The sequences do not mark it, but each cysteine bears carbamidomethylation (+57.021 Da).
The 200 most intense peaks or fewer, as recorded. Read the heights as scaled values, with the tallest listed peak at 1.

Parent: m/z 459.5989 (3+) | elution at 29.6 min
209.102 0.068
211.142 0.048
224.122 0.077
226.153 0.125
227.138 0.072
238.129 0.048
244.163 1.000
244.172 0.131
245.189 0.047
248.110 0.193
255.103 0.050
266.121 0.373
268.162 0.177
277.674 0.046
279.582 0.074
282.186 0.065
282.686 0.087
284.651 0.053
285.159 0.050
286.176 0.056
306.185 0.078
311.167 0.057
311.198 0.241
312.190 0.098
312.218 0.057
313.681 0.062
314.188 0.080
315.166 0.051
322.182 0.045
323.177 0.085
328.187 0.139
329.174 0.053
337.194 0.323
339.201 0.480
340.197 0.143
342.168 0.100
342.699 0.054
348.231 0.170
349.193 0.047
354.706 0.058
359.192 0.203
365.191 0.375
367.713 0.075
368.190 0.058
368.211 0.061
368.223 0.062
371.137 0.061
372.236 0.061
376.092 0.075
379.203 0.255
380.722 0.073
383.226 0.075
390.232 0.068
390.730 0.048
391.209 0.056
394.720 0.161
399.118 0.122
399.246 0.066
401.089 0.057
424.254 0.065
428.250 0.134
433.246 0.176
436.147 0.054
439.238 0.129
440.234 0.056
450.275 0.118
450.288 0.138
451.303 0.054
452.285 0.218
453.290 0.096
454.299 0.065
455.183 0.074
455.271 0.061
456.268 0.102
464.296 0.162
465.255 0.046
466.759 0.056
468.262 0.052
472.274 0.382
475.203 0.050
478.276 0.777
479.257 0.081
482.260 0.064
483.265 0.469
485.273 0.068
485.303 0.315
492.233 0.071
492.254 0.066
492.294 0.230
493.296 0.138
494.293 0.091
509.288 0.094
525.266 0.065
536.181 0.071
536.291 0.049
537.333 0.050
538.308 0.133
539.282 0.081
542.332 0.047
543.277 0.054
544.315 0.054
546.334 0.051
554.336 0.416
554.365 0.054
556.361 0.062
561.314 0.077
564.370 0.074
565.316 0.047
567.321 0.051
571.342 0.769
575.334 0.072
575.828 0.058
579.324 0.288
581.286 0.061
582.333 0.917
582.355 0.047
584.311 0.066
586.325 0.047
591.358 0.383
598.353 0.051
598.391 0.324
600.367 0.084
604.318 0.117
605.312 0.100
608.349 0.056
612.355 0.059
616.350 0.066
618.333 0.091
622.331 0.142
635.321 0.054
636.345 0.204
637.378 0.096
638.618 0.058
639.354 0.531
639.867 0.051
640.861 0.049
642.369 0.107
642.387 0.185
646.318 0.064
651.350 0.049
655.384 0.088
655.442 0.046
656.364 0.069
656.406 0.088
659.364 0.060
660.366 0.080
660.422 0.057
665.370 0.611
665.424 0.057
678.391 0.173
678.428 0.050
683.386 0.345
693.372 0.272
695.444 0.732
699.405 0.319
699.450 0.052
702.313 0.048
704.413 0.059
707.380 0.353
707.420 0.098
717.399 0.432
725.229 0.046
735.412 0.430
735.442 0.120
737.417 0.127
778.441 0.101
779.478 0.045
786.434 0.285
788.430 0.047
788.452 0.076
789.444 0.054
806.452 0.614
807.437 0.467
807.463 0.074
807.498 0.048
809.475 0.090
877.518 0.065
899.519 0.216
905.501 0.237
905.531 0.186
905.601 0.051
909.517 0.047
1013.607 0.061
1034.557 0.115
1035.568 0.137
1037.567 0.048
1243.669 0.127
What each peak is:
mz,ion
244.16,y2
478.28,b5
571.34,y5
806.45,b9
639.35,y13 2+
717.40,b8-H2O
735.41,b8
591.36,b6
472.27,y4
365.19,b4
337.19,a4
699.41,y7
786.43,y8
899.52,y9
359.19,y3
905.53,b10
642.39,y6
678.39,b7
394.72,b9-H2O 2+
328.19,VID internal
226.15,y2-H2O
342.17,y3-NH3
707.42,a8
227.14,y2-NH3
575.33,y11 2+
877.52,a10
286.18,y5 2+
315.17,SGAV internal
567.32,b12 2+
788.43,b9-H2O
Peptide call: VGAHILSGAVIDPK
Probability: 0.99
PTMs: none | Chemical formula: C62H105N17O18 | Theoretical neutral mass: 1375.7823 Da | Precursor error: -5.4 ppm | Bonds covered: 11 of 13 | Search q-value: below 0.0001 | Organism: Caulobacter vibrioides | Observed mass: 1375.775 Da | Cleavage: one end was not made by the enzyme

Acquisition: The material is from Caulobacter vibrioides NA1000. Sample details: strain: NA1000; medium: PYE. Digestion of the proteins employed trypsin. Acquisition was done on timsTOF Pro.